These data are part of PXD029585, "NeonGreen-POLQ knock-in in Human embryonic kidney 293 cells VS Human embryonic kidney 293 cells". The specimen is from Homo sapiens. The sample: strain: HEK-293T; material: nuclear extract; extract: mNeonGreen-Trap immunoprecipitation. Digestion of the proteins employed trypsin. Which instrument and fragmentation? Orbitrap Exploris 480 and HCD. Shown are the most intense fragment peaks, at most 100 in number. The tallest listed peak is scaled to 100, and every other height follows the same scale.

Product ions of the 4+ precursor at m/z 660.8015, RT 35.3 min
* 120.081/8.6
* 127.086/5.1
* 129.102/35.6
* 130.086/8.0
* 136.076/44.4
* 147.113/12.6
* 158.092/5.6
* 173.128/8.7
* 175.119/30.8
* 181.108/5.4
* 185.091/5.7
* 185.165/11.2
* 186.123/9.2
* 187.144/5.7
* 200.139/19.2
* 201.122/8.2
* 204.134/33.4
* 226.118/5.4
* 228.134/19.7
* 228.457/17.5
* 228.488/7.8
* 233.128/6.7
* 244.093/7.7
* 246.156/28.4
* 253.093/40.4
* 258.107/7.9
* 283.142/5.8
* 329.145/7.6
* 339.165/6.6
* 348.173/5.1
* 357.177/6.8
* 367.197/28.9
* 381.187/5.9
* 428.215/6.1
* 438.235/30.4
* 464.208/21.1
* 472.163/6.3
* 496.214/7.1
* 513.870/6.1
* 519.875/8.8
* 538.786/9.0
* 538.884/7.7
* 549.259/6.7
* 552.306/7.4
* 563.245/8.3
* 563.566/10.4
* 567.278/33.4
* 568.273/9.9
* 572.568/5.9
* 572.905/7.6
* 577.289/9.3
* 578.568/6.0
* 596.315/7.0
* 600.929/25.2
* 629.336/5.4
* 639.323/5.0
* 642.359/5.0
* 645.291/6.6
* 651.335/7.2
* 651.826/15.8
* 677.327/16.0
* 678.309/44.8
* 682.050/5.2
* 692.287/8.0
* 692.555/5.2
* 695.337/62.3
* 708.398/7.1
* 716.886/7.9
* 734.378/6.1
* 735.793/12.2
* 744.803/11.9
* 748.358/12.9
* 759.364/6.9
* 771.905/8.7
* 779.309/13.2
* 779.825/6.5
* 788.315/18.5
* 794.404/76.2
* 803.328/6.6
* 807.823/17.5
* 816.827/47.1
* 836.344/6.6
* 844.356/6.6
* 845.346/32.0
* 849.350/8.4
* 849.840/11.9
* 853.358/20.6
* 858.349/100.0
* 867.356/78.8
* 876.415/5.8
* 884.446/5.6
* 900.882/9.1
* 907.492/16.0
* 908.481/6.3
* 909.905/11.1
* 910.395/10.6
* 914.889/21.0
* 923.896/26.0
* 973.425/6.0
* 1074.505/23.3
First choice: HDKDMEEDRASSSSGTIVQEAYGK - high
Formula: C107H170N32O44S | Theoretical neutral mass: 2639.1769 Da | Mass error: -0.0 ppm | Share of listed intensity explained: 59% | Protein: Nesprin-2 (SYNE2, Q8WXH0) | Protein positions: 4146-4169 | Taxon: Homo sapiens | Measured neutral mass: 2639.177 Da | Residues the ladder does not order: H1-D2, M5-S13
Fragment ions:
  858.349 b16-H2O(2+)
  867.356 b16(2+)
  794.404 y7
  695.337 y6
  816.827 b15(2+)
  678.309 y6-NH3
  136.076 imm. Y
  253.093 b2
  129.102 y1-H2O
  567.278 y5
  204.134 y2
  438.235 y4
  367.197 y3
  923.896 b17(2+)
  914.889 b17-H2O(2+)
  788.315 b14(2+)
  807.823 b15-H2O(2+)
  907.492 y8
  677.327 y6-H2O
  779.309 b14-H2O(2+)
  147.113 y1
  735.793 b13-H2O(2+)
  744.803 b13(2+)
  186.123 y2-H2O
  130.086 y1-NH3
  692.287 b12-H2O(2+)
  258.107 int. QE
  329.145 int. QEA
  496.214 b4
  357.177 int. VQE
  549.259 y5-H2O
  339.165 y6-H2O(2+)
  428.215 int. VQEA
  578.568 b16(3+)
  973.425 b18(2+)
  381.187 b3
  348.173 y6(2+)
Apparently also in the isolation window: NIDPVKNKEINSDQATQGNISSDR, 4+, precursor 661.58. Ions: y1 175.119, b2 228.134, y4 464.208, y5 577.289, y7 748.358, y8 876.415